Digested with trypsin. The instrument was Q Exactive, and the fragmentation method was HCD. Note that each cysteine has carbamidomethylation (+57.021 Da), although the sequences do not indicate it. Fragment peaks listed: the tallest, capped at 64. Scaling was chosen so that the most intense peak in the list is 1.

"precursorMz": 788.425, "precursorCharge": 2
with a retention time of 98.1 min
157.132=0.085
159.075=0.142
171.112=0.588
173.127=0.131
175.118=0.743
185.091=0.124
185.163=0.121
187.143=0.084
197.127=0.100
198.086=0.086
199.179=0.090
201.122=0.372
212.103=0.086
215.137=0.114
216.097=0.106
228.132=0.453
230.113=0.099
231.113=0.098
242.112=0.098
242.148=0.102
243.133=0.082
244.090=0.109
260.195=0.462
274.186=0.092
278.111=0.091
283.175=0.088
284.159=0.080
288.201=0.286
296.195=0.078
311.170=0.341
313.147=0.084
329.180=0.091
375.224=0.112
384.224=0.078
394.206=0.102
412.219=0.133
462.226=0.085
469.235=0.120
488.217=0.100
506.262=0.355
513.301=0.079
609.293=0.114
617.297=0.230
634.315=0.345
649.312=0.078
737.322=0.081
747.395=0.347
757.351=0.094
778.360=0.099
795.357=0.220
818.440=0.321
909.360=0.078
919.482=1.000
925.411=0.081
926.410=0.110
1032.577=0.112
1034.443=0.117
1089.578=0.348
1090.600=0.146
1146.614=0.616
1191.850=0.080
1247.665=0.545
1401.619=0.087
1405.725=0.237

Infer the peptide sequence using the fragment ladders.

The neutral mass is 1574.835 Da for the 2+ precursor at m/z 788.425.

y ions, from the C-terminus, starting at water plus a proton (19.018):
y2 260.195: +241.177 = a gap (could be K + L/I, in either order)
y3 375.224: +115.029 = D
y4 506.262: +131.038 = M
y5 634.315: +128.053 = Q
y6 747.395: +113.080 = L/I
y7 818.440: +71.045 = A
y8 919.482: +101.042 = T
y9 1032.577: +113.095 = L/I
y 1146.614: +114.037 = tentatively N, or G + G
y 1247.665: +101.051 = T
y 1405.725: +158.060 = a gap (could be A + S, or G + T, in either order)
The whole peptide (MH+) lies 170.12 above the last y ion, matching a gap (could be A + V, or G + L/I, in either order)

b series, N-terminal end first, starting from the mass of a proton (1.007):
b2 171.112: +170.105 = a gap (could be A + V, or G + L/I, in either order)
b3 228.132: +57.020 = G
b4 329.180: +101.048 = T

From these steps alone: [170.105 Da]GTT[114.037 Da]LTALQMD[241.177 Da]. Each L may be isoleucine.

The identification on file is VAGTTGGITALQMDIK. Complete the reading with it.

Gap 170.105 -> VA (170.106)
Gap 114.037 -> GG (114.043)
Gap 241.177 -> IK (241.179)
Whole peptide: calculated 1574.834 Da, measured 1574.835.

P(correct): 0.99
Ions assigned: 159.08 -> int(GT) | 171.11 -> b(2) | 187.14 -> int(IT-CO) | 197.13 -> int(IT-H2O) | 198.09 -> int(TGG-H2O) | 212.10 -> int(AGT-H2O) | 215.14 -> int(IT) | 216.10 -> int(TGG) | 228.13 -> b(3) | 230.11 -> int(AGT) | 242.15 -> int(LQ) | 260.20 -> y(2) | 311.17 -> b(4)-H2O | 329.18 -> b(4) | 375.22 -> y(3) | 412.22 -> b(5)-H2O | 469.24 -> b(6)-H2O | 488.22 -> int(LQMD) | 506.26 -> y(4) | 617.30 -> y(5)-NH3 | 634.32 -> y(5) | 747.40 -> y(6) | 818.44 -> y(7) | 919.48 -> y(8) | 1032.58 -> y(9) | 1089.58 -> y(10) | 1146.61 -> y(11) | 1247.67 -> y(12) | 1405.73 -> y(14)